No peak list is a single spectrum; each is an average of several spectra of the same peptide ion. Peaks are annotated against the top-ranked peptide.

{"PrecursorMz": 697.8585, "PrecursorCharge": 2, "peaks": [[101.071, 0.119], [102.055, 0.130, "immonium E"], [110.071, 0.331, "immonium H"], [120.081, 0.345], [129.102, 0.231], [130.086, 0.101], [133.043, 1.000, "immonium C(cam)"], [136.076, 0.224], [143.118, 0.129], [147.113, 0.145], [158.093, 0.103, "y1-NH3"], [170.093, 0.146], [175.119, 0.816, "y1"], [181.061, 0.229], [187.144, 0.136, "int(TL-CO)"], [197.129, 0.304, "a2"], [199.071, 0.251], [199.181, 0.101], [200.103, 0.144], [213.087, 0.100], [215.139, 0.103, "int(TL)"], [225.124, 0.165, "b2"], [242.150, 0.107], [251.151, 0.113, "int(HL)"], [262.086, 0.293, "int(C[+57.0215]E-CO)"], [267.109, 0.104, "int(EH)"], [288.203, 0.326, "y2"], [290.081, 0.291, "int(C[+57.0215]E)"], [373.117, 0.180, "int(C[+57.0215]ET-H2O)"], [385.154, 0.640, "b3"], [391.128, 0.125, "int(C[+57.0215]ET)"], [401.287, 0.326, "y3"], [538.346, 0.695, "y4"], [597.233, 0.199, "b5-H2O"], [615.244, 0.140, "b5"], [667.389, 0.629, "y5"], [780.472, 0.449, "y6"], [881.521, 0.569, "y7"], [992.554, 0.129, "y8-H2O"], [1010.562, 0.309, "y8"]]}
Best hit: Q[-17.0265]LC[+57.0215]ETLEHLIR 0.99
PTMs: cyclisation to pyroglutamate on Q1 and carbamidomethylation on C3
Calculated monoisotopic mass: 1393.7024 Da
Stretches of unproven order: Q1-L2

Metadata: The sample derives from Escherichia coli. Which fragmentation method? HCD.